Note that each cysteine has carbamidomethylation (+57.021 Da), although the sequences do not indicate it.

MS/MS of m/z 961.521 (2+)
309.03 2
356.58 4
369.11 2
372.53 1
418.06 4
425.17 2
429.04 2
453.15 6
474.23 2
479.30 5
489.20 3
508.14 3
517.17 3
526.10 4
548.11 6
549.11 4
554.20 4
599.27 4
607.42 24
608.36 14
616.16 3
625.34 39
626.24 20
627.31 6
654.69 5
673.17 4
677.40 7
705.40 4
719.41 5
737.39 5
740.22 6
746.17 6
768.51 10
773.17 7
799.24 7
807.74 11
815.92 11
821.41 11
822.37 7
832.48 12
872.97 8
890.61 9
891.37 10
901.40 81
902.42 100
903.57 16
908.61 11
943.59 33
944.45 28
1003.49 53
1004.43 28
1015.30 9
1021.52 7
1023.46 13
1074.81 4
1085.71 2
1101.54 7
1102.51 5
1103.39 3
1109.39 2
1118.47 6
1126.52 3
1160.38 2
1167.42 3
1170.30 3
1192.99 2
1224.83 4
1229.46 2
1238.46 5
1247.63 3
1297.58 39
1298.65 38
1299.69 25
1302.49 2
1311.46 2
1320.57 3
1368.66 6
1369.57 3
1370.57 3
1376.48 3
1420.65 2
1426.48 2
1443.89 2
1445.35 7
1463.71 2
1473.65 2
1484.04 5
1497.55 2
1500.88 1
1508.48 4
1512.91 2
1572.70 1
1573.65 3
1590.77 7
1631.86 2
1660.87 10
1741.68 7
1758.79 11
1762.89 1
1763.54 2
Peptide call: [+42.0106]-LGLGGNAPVSIPQQSQSVK
P(correct): 0.40
Measured neutral mass: 1921.027 Da
Ions assigned:
901.40	y8
1297.58	y12
1368.66	y13
554.20	b6
625.34	b7
821.41	b9
908.61	b10
1021.52	b11
1118.47	b12
607.42	b7-18
705.40	b8-17
891.37	b10-17
1003.49	b11-18
1758.79	b18-17
626.24	b7 13C
822.37	b9 13C
1004.43	b11-18 13C
1298.65	y12 13C
1369.57	y13 13C

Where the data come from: The sample originates from Homo sapiens. For digestion, trypsin was used. The fragment scans are low resolution (about ±0.5 m/z).